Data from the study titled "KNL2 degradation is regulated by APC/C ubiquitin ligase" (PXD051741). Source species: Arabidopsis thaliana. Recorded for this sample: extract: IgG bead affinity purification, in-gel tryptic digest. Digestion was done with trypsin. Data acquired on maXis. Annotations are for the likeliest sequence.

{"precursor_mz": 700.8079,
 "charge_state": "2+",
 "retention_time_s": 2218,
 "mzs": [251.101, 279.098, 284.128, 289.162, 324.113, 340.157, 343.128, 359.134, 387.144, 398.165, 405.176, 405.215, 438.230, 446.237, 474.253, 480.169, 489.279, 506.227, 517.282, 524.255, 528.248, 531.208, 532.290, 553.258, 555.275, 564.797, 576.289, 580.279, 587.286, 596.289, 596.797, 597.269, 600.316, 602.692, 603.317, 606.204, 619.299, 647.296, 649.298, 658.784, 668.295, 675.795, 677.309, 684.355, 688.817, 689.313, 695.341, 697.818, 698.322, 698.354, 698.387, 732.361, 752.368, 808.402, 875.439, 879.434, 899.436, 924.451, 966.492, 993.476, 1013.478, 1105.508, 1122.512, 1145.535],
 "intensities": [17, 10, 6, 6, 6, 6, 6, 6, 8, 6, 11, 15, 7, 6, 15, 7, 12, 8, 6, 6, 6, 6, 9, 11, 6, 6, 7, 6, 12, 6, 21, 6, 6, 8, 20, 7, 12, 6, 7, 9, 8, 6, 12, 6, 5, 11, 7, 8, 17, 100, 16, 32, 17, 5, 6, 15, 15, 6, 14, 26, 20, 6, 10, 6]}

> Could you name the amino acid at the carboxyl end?
It is arginine (R).

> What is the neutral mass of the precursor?
1399.601 Da, found by subtracting 1.00728 from the m/z and multiplying the difference by 2.

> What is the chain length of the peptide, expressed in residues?
The peptide has 11 residues.

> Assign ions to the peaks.
289.162: y2 | 489.279: y4 | 603.317: y5 | 732.361: y6 | 879.434: y7 | 993.476: y8 | 1122.512: y9 | 279.098: b2 | 251.101: a2

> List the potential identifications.
1. DYENFENTVNR (99%)

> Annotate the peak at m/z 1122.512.
The peak at m/z 1122.512 is the ion y9, which here means the last 9 residues (ENFENTVNR), charge 1+.

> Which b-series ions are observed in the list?
b2.

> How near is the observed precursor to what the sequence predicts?
The deviation from the calculated m/z of 700.8075 is +0.6 ppm.

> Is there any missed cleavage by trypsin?
No site was missed.